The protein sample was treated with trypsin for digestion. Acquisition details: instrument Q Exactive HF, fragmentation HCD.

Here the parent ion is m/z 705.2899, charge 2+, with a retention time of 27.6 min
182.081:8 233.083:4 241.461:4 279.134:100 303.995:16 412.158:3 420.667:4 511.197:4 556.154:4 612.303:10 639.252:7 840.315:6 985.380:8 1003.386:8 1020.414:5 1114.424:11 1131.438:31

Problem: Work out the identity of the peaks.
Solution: 182.081 y1 +Y; 279.134 y2 +P; 511.197 b5; 639.252 b6 +Q; 840.315 b8 +NS; 420.667 b8^2+; 1003.386 b9 +Y; 1131.438 b10 +Q; 412.158 b8-NH3^2+; 985.380 b9-H2O; 1114.424 b10-NH3

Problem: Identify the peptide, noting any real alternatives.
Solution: DSGNHQNSYQPY
Certainty: almost certain, 99%